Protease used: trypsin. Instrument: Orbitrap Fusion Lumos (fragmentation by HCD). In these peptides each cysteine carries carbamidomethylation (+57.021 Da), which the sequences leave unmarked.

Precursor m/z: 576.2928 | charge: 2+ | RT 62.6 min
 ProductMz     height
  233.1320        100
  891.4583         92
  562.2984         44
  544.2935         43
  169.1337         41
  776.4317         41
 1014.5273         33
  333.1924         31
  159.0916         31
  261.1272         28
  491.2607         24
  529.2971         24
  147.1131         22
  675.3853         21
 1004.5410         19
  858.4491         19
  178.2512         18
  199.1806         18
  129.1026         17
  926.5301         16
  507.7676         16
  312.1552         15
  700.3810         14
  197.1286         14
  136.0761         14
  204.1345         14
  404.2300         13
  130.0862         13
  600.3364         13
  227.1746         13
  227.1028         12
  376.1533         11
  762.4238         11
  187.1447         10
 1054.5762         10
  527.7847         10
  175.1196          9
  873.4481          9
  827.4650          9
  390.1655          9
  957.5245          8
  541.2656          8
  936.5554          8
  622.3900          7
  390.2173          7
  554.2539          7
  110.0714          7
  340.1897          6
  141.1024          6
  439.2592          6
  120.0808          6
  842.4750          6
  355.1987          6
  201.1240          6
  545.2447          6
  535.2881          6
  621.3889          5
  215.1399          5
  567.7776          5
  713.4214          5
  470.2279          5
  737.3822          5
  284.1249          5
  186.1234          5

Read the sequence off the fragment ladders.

Converting the precursor at m/z 576.2928 (2+) to neutral mass gives 1150.571 Da.

Stepping through the y ions from the C-terminus, beginning from water plus a proton (19.018):
y1 147.1131: +128.0953 = K
y2 333.1924: +186.0793 = W
y3 404.2300: +71.0376 = A
y4 491.2607: +87.0307 = S
y5 562.2984: +71.0377 = A
y6 675.3853: +113.0869 = L/I
y7 776.4317: +101.0464 = T
y8 891.4583: +115.0266 = D
y9 1004.5410: +113.0827 = L/I
Subtracting the last y ion from MH+: 147.04 = M(+15.99)

Reading from the N-terminal end, the b series starts at a proton (1.007):
b2 261.1272: +260.1199 = possibly L/I + M(+15.99), or P + Y (order not shown)
b3 376.1533: +115.0261 = D

Matched to M(ox)LDTLASAWK, 1150.569 Da calc. Caveat: nothing in these steps tells L from I.

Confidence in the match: 99%
What each peak is: 129.1026 y1-H2O, 130.0862 y1-NH3, 147.1131 y1, 159.0916 imm W, 187.1447 int(TL-CO), 197.1286 b2-CH4SO, 215.1399 int(TL), 233.1320 a2, 261.1272 b2, 312.1552 b3-CH4SO, 333.1924 y2, 376.1533 b3, 404.2300 y3, 491.2607 y4, 544.2935 y5-H2O, 562.2984 y5, 567.7776 parent-NH3(2+), 675.3853 y6, 776.4317 y7, 873.4481 y8-H2O, 891.4583 y8, 1004.5410 y9
Looks chimeric with: IIVNLAPGDIK, 2+, precursor 576.85. Ions: 227.1746 b2, 529.2971 y5, 600.3364 y6, 713.4214 y7, 827.4650 y8, 926.5301 y9